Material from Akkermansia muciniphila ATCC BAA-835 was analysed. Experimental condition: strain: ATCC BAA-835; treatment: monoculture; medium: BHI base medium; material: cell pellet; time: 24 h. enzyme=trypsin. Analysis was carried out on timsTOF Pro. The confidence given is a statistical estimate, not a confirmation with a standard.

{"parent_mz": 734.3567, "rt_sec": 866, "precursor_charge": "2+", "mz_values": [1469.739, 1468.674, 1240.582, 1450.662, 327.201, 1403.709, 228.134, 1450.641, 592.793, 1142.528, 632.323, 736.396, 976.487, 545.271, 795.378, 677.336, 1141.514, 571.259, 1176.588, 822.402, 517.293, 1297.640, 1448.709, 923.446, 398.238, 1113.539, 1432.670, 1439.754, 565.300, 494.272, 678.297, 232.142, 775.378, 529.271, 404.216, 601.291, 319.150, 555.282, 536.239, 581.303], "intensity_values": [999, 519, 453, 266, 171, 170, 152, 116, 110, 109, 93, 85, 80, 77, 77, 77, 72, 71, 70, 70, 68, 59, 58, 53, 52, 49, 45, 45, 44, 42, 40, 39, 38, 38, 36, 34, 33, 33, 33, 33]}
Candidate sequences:
- NIVAM[Oxidation]QYDLAEGK | 0.99
Formula: C63H102N16O22S | Monoisotopic mass: 1466.7075 Da | Precursor error: -5.9 ppm | Share of listed intensity explained: 32% | Backbone bonds with an ion: 9 of 12 | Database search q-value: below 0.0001 | Protein match: Enterotoxin (Amuc_0216, B2UMB0) | Residues: 166-178 | Protein's organism: Akkermansia muciniphila | Precursor neutral mass: 1466.699 Da | Residues the ladder does not order: A10-K13
Fragment ions:
ion	m/z
y11	1240.582
b3	327.201
b2	228.134
y6	632.323
b5	545.271
y7	795.378
y12++	677.336
y10	1141.514
y10++	571.259
y11-CH4SO	1176.588
y5	517.293
y8	923.446
b4	398.238
y4	404.216